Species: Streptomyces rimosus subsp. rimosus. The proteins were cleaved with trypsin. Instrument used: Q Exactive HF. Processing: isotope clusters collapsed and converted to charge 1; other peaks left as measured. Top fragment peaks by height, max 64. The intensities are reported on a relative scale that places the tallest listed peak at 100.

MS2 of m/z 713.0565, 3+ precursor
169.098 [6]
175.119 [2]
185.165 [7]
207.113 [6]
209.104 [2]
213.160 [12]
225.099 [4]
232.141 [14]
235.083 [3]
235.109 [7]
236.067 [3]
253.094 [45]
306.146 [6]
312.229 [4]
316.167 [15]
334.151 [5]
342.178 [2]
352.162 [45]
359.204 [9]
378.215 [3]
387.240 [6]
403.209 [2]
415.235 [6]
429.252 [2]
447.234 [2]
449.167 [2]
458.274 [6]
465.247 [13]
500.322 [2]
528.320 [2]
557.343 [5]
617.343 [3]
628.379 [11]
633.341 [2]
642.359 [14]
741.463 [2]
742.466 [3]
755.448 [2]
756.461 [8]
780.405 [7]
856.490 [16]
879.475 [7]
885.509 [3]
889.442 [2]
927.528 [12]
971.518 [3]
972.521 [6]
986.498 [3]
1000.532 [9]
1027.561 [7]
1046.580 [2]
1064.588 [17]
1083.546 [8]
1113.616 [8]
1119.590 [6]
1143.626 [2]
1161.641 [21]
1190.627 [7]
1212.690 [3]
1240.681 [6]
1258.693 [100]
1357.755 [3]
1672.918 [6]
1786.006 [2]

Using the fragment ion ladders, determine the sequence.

The neutral mass of the precursor (m/z 713.0565, 3+) is 2136.148 Da.

Starting from water plus a proton (19.018), the y series reads from the C-terminus:
y1 175.119: +156.101 = R
y2 232.141: +57.022 = G
y? 642.359: +410.218 = a stretch of undetermined residues
y? 755.448: +113.089 = L/I
y? 856.490: +101.042 = T
y? 927.528: +71.038 = A
y? 1064.588: +137.060 = H
y? 1161.641: +97.053 = P
y? 1258.693: +97.052 = P
y? 1357.755: +99.062 = V
y? 1672.918: +315.163 = a stretch of undetermined residues
y? 1786.006: +113.088 = L/I
Interval from the last y ion to the full peptide (MH+): 351.15 = a stretch of undetermined residues

The b-ion series, read from the N-terminus, with a start of 1.007 (one proton):
b2 253.094: +252.087 = a gap (could be D + H, in either order)
b3 352.162: +99.068 = V
b4 465.247: +113.085 = L/I
b6 633.341: +168.094 = a gap (could be A + P, in either order)
b7 780.405: +147.064 = F
b8 879.475: +99.070 = V

So far the sequence reads [gap 252.087]VL[gap 168.094]FVPPHATL[gap 410.218]GR, with masses in place of the unread parts. L stands for leucine or isoleucine, which have the same mass.

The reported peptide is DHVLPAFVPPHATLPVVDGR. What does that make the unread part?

DH weighs 252.086, for the gap of 252.087.
PA weighs 168.090, for the gap of 168.094.
PVVD weighs 410.217, for the gap of 410.218.
Its calculated mass is 2136.148 Da, and the precursor gives 2136.148.

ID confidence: 0.99
Ion assignments: 169.098 [internal-PA] | 175.119 [y1] | 185.165 [internal-VL-28] | 209.104 [internal-HA] | 213.160 [internal-VL] | 225.099 [a2] | 232.141 [y2] | 235.083 [b2-18] | 253.094 [b2] | 316.167 [internal-PAF] | 334.151 [b3-18] | 352.162 [b3] | 403.209 [internal-PPHA] | 415.235 [internal-PAFV] | 429.252 [internal-LPAF] | 447.234 [b4-18] | 465.247 [b4] | 617.343 [internal-PPHATL] | 633.341 [b6] | 642.359 [y6] | 755.448 [y7] | 780.405 [b7] | 856.490 [y8] | 879.475 [b8] | 927.528 [y9] | 1046.580 [y10-18] | 1064.588 [y10] | 1143.626 [y11-18] | 1161.641 [y11] | 1240.681 [y12-18] | 1258.693 [y12] | 1357.755 [y13] | 1672.918 [y16] | 1786.006 [y17]